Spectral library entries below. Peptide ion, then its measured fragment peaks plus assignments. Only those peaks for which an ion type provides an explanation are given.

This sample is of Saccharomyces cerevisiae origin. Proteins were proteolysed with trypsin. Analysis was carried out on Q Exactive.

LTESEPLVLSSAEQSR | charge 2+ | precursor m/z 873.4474
175.1184 3 y1
183.1484 7 int(PL-CO)
187.1431 8 a2
197.1279 11 b2-H2O
199.0709 3 int(ES-H2O)
211.1436 8 int(PL)
213.0874 2 int(TE-H2O)
215.1382 8 b2
217.0806 3 int(ES)
231.0970 3 int(TE)
300.1181 8 int(TES-H2O)
310.2120 7 int(PLV)
318.1284 2 int(TES)
326.1695 9 b3-H2O
344.1806 3 b3
390.2079 3 y3
413.2004 10 b4-H2O
423.2964 2 int(PLVL)
431.2069 3 b4
542.2438 8 b5-H2O
590.2847 4 y5
677.3200 10 y6
764.3477 24 y7
877.4327 48 y8
976.5039 19 y9
1089.5906 7 y10
1169.6198 3 y11-NH3
1186.6379 100 y11
1315.6927 6 y12
1402.7186 10 y13
Confidence in the match: 99%

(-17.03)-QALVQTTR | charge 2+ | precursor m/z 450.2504
72.0813 97 immonium V
74.0606 9 immonium T
84.0447 12 a1
86.0968 100 immonium L/I
101.0711 11 immonium Q
112.0869 6 immonium R-NH3
129.1120 2 immonium R
155.0812 3 a2
158.0918 5 y1-NH3
175.1186 63 y1
183.0760 4 b2
228.1331 8 int(VQ)
259.1371 1 y2-NH3
268.1642 6 a3
276.1665 9 y2
296.1598 12 b3
359.2046 1 y3-H2O
367.2326 7 a4
377.2138 27 y3
395.2292 2 b4
487.2615 12 y4-H2O
488.2459 12 y4-NH3
505.2714 61 y4
604.3400 21 y5
Confidence in the match: 99%

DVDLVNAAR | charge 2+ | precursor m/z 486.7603
72.0813 32 immonium V
86.0968 100 immonium L/I
87.0557 5 immonium N
88.0395 5 a1
158.0921 3 y1-NH3
175.1185 16 y1
185.1648 2 int(LV-CO)
186.0866 1 int(NA)
187.1071 54 a2
201.1225 9 int(DL-CO)
213.1601 1 int(LV)
215.1019 13 b2
229.1179 3 int(DL)
300.1641 2 y3-NH3
317.1925 1 y3
330.1283 16 b3
414.2059 1 y4-NH3
431.2355 12 y4
530.3022 19 y5
643.3857 10 y6
758.4124 30 y7
Confidence in the match: 99%